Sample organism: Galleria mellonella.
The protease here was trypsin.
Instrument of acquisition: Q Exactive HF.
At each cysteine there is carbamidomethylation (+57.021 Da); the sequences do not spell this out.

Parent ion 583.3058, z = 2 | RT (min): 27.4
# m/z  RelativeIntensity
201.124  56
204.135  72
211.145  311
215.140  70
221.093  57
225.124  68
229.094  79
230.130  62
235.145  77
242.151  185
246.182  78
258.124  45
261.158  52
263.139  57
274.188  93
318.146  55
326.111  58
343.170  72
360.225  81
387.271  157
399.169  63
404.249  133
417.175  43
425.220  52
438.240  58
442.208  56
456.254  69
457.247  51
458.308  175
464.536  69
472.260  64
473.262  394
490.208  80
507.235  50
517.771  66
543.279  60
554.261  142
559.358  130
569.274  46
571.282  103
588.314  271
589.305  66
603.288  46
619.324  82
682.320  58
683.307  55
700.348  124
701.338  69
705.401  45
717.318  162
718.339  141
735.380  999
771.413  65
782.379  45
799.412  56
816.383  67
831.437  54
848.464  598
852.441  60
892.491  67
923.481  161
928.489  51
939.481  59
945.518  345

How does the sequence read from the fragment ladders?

The 2+ precursor ion, m/z 583.3058, has neutral mass 1164.597 Da.

y-ion series, C-terminus onward, starting at 19.018 (water plus a proton):
y2 246.182: +227.164 = possibly K + V (order not shown)
y3 360.225: +114.043 = N
y5 588.314: +228.089 = possibly M + P, or N + N (order not shown)
y6 735.380: +147.066 = F
y7 848.464: +113.084 = L/I
y8 945.518: +97.054 = P
From the final y ion to the full peptide (MH+): 220.09 = possibly G + Y (order not shown)

Here is the b series, read from the N-terminus and starting from a proton (1.007):
b2 221.093: +220.086 = possibly G + Y (order not shown)
b3 318.146: +97.053 = P

So far the sequence reads <gap 220.086>PLF<gap 228.089>N<gap 227.164>, with masses in place of the unread parts. Any L could be I.

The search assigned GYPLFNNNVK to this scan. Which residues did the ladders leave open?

220.086 = GY (calculated 220.085)
228.089 = NN (calculated 228.086)
227.164 = VK (calculated 227.163)
Its calculated mass is 1164.593 Da, and the precursor gives 1164.597.

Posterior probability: 99%
Ions assigned:
mz,ion
735.380,y6
848.464,y7
473.262,y8²⁺
945.518,y8
211.145,int PL
588.314,y5
700.348,int PLFNNN
571.282,y5-NH3
360.225,y3
490.208,int FNNN
229.094,int NN
246.182,y2
456.254,y4-H2O
472.260,int PLFN
221.093,b2
442.208,int NNNV
318.146,b3
831.437,y7-NH3
261.158,int LF
928.489,y8-NH3